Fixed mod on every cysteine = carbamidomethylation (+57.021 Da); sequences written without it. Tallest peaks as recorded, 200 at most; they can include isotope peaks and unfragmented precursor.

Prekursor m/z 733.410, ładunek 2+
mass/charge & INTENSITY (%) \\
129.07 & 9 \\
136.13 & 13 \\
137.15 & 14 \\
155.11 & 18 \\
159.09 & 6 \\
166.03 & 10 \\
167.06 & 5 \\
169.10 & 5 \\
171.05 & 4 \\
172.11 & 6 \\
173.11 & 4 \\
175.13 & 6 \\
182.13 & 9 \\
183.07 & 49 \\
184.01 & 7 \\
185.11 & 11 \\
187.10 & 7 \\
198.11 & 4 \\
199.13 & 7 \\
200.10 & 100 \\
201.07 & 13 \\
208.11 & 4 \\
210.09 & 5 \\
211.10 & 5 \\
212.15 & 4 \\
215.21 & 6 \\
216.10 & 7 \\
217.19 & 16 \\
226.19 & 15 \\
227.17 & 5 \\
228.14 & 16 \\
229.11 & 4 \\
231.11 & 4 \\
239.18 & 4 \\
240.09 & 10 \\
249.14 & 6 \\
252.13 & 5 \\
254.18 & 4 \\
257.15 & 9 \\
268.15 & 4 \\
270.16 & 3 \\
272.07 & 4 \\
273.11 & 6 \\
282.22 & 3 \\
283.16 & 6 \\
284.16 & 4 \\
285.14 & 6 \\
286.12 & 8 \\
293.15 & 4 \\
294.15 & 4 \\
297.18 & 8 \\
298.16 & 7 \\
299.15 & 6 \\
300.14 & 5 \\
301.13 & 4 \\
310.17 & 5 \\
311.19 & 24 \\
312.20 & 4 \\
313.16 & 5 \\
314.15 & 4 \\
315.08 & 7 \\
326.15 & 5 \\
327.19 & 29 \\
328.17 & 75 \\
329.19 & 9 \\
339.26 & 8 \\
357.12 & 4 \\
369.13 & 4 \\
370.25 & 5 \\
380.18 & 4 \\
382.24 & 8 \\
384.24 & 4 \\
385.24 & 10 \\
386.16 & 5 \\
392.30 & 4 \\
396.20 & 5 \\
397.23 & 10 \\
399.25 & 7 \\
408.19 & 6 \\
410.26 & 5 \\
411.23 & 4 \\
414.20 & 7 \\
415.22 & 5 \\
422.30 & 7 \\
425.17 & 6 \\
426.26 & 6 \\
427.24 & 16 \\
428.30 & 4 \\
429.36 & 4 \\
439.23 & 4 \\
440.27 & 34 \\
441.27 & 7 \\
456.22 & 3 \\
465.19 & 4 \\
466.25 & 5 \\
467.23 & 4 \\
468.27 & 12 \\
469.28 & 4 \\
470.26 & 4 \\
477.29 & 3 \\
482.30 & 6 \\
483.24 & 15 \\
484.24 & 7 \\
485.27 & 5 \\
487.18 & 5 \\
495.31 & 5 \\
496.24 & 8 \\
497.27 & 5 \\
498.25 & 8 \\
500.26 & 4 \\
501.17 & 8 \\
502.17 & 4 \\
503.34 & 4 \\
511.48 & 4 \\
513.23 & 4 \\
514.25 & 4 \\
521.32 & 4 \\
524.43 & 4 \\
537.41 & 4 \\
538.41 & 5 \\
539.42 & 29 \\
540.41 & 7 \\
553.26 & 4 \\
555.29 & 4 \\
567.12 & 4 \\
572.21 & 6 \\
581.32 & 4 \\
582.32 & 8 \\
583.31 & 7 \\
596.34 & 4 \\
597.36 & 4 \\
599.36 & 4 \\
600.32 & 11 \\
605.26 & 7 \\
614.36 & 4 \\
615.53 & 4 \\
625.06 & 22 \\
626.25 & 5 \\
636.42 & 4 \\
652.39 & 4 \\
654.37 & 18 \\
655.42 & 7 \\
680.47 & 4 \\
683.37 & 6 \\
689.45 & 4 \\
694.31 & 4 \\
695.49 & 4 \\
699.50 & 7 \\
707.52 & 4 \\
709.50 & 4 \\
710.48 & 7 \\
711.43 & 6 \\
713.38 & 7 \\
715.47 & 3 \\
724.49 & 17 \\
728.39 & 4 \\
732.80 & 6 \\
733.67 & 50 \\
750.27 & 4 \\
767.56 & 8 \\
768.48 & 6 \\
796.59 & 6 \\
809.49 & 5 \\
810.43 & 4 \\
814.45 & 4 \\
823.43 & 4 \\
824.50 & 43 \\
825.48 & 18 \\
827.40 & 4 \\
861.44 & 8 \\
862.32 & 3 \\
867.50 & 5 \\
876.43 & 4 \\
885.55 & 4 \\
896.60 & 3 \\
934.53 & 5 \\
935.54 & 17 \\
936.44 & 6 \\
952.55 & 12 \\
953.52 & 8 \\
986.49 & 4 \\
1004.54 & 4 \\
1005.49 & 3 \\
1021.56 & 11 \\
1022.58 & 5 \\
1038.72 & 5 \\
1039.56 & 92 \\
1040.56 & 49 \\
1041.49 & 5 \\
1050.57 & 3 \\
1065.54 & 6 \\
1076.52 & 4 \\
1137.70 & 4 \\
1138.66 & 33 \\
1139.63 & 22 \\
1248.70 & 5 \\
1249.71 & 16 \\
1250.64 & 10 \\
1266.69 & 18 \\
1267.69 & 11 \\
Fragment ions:
- y1, 155.11
- y2, 226.19
- y3, 327.19
- y4, 440.27
- y5, 539.42
- y6, 654.37
- y7, 767.56
- y8, 824.50
- y9, 952.55
- y10, 1039.56
- y11, 1138.66
- y12, 1266.69
- b2, 200.10
- b3, 328.17
- b4, 427.24
- b11, 1139.63
- y1-H2O, 137.15
- y4-H2O, 422.30
- y5-H2O, 521.32
- y6-H2O, 636.42
- y9-H2O, 934.53
- y9-NH3, 935.54
- y10-H2O, 1021.56
- y12-H2O, 1248.70
- y12-NH3, 1249.71
- b2-H2O, 182.13
- b2-NH3, 183.07
- b3-NH3, 311.19
- b4-NH3, 410.26
- b5-H2O, 496.24
- a2, 172.11
- a4, 399.25
- a6, 614.36
- prec-H2O++, 724.49
- b4 isotope, 428.30
- y4 isotope, 441.27
- y5 isotope, 540.41
- y6 isotope, 655.42
- y8 isotope, 825.48
- y9-NH3 isotope, 936.44
- y9 isotope, 953.52
- y10 isotope, 1040.56
- y12-NH3 isotope, 1250.64
- y12 isotope, 1267.69
ID: AQQVSQGLDVLTAK[Label:13C(6)15N(2)], secure
Modified residues: a heavy SILAC label on K14 | Elemental formula: C56[13C]6H108N16[15N]2O22 | Calculated mass: 1464.8028 Da | Intensity explained: 49% | Cleavages seen: 12 of 13 | Species: Homo sapiens

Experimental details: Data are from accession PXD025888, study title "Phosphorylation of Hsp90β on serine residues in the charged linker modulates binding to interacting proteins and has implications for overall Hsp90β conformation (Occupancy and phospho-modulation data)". The sample material stems from Homo sapiens. Spectrometer: Orbitrap Fusion. MS2 resolution: low (0.5 m/z tolerance).